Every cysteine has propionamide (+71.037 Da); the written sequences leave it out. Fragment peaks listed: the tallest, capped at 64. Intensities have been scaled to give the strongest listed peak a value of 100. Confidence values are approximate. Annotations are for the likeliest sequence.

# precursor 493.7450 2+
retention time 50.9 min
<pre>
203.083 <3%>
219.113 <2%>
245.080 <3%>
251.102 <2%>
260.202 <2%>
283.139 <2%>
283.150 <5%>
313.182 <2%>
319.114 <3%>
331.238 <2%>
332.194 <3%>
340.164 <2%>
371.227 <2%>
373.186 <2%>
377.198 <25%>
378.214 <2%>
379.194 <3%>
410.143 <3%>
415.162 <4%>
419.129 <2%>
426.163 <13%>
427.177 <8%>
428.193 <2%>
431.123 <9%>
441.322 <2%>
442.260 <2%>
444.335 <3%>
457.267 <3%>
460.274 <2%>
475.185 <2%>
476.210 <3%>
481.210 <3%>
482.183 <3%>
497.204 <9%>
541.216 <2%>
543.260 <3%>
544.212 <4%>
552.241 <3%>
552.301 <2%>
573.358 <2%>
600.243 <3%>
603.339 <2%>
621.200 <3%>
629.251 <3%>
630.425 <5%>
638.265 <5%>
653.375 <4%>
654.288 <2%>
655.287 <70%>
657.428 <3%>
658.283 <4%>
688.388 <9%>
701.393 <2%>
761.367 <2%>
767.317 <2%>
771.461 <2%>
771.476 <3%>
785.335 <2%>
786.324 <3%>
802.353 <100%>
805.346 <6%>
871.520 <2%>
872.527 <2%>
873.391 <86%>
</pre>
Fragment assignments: MA internal = 203.08 | AF internal = 219.11 | b3 = 332.19 | y3 = 377.20 | FYD internal = 426.16 | y7-H2O++ = 428.19 | AFYD internal = 497.20 | y5-NH3 = 638.27 | y5 = 655.29 | y6-NH3 = 785.34 | y6 = 802.35 | y7 = 873.39
Likeliest peptide: IAFYDMAR
Est. probability: 95%
PTMs: none | Chemical formula: C45H67N11O12S | Mass error: +6.4 ppm | Explained intensity: 66% | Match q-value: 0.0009 | Protein: V-type proton ATPase catalytic subunit A (ATP6V1A, P38606) | Location: 545-552 | Cleavage: one end was not made by the enzyme | Order taken from the database: Y4-D5, M6-R8

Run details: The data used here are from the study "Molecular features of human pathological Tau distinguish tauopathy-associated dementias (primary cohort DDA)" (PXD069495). The sample under study is from Homo sapiens. Experimental condition: material: cerebral cortex; clinical group: chronic traumatic encephalopathy; extract: sarkosyl-insoluble fraction. Enzyme: trypsin. Tandem mass spectra were obtained on timsTOF Pro.